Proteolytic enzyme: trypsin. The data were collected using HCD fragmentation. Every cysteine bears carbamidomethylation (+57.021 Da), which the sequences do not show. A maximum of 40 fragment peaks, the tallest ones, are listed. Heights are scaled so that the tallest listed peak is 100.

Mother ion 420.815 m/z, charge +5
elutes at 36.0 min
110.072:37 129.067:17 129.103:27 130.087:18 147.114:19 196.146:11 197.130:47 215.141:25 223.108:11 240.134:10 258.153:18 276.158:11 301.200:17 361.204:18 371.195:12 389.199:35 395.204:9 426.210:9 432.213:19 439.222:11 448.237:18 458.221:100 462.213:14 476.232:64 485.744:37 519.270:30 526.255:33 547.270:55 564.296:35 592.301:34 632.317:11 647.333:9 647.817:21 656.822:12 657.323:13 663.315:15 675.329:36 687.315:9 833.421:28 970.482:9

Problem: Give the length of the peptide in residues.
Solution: 19 residues.

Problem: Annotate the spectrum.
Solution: y1 = 147.114 | y2 = 276.158 | y3 = 439.222 | y4 = 526.255 | y5 = 663.315 | y7 = 833.421 | y8 = 970.482 | y8++ = 485.744 | y11++ = 592.301 | y11+++ = 395.204 | y12++ = 656.822 | b3 = 389.199 | b4 = 476.232 | b5 = 547.270 | b6 = 675.329 | y1-H2O = 129.103 | y1-NH3 = 130.087 | y12-H2O++ = 647.817 | b4-H2O = 458.221 | b6-H2O = 657.323 | a3 = 361.204 | a4 = 448.237 | a6 = 647.333 | internal-QIE = 371.195 | immonium H = 110.072

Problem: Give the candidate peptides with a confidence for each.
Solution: RTMSAQIEGGVHGLHSYEK (almost certain, 99%)